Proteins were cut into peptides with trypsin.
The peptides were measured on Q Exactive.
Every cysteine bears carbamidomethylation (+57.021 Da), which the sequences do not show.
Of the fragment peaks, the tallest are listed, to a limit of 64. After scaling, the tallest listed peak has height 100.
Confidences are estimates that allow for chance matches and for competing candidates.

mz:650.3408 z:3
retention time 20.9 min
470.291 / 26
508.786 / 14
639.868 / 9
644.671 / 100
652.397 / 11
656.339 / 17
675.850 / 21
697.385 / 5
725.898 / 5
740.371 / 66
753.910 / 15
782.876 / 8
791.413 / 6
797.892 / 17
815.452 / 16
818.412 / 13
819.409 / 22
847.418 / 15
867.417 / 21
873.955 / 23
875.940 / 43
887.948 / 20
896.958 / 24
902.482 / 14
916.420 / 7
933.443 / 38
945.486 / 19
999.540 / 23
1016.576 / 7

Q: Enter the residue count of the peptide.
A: Peptide length = 17 residues.

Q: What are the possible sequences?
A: RVVDEGYNPSYGARPLR, 0.99

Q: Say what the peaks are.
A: 508.786 is y9 2+ | 644.671 is precursor-NH3 3+ | 652.397 is y6-NH3 | 656.339 is b6 | 675.850 is y12 2+ | 740.371 is y13 2+ | 782.876 is b14 2+ | 797.892 is y14 2+ | 815.452 is y7-NH3 | 819.409 is b7 | 847.418 is y15 2+ | 887.948 is b16 2+ | 896.958 is y16 2+ | 902.482 is y8-NH3 | 916.420 is b8-NH3 | 933.443 is b8 | 999.540 is y9-NH3 | 1016.576 is y9